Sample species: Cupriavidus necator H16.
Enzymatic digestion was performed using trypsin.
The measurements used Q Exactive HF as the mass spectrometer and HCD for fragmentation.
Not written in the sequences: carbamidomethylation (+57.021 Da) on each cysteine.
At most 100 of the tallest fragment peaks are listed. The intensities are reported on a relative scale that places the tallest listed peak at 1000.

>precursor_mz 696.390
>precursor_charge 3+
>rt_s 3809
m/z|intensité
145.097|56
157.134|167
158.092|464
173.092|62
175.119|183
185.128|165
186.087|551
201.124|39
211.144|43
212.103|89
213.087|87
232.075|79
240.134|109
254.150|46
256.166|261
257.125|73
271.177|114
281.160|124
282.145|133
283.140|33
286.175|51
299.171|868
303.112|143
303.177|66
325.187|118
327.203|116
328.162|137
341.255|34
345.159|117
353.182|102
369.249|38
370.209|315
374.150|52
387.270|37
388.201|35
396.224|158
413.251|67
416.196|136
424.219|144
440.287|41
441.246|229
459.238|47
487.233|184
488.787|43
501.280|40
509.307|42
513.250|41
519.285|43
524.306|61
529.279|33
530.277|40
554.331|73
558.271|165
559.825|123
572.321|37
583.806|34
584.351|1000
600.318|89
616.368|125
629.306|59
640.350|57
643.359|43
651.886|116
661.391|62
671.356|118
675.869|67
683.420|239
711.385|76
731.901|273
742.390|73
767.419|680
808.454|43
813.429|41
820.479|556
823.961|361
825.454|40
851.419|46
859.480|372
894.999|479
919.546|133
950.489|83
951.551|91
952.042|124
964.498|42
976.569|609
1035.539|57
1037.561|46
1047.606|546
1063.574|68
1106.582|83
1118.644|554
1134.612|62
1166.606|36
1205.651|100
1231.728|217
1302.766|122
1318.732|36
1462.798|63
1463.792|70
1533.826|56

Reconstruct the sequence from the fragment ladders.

Precursor m/z 696.390 at 3+ works out to 2086.148 Da neutral mass.

y ladder (C-terminus first), start = water + proton (19.018):
y1 175.119: +156.101 = R
y2 303.177: +128.058 = Q
y? 584.351: +281.174 = an open gap
y? 683.420: +99.069 = V
y? 820.479: +137.059 = H
y? 919.546: +99.067 = V
y? 976.569: +57.023 = G
y? 1047.606: +71.037 = A
y? 1118.644: +71.038 = A
y? 1231.728: +113.084 = L/I
y? 1302.766: +71.038 = A
y? 1462.798: +160.032 = C(+57.02)
y? 1533.826: +71.028 = A
Mass difference, last y ion to MH+: 553.33 = an open gap

b-ion series, N-terminus onward, starting at 1.007 (a proton):
b2 186.087: +185.080 = a gap, perhaps A + N, or G + Q
b3 299.171: +113.084 = L/I
b4 370.209: +71.038 = A
b5 441.246: +71.037 = A
b6 554.331: +113.085 = L/I

That gives {185.080}LAALACALAAGVHV{281.174}QR; these steps do not settle the rest. L stands for leucine or isoleucine, which have the same mass.

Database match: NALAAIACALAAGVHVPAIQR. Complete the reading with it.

- NA: calculated 185.080, observed 185.080
- PAI: calculated 281.174, observed 281.174
Its calculated mass is 2086.147 Da, and the precursor gives 2086.148.

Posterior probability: 99%
Ions assigned: 157.134 [internal AL-CO] | 158.092 [a2] | 175.119 [y1] | 185.128 [internal AL] | 186.087 [b2] | 232.075 [internal AC] | 256.166 [internal ALA] | 271.177 [a3] | 281.160 [b3-H2O] | 282.145 [b3-NH3] | 299.171 [b3] | 303.112 [internal ACA] | 303.177 [y2] | 327.203 [internal ALAA] | 345.159 [internal IAC] | 353.182 [b4-NH3] | 369.249 [internal LAAI] | 370.209 [b4] | 413.251 [a5] | 416.196 [internal AIAC] | 424.219 [b5-NH3] | 441.246 [b5] | 488.787 [y9++] | 524.306 [y10++] | 554.331 [b6] | 559.825 [y11++] | 584.351 [y5] | 616.368 [y12++] | 651.886 [y13++] | 683.420 [y6] | 731.901 [y14++] | 767.419 [y15++] | 820.479 [y7] | 823.961 [y16++] | 859.480 [y17++] | 894.999 [y18++] | 919.546 [y8] | 976.569 [y9] | 1047.606 [y10] | 1118.644 [y11] | 1231.728 [y12] | 1302.766 [y13] | 1462.798 [y14] | 1463.792 [y14 isotope] | 1533.826 [y15]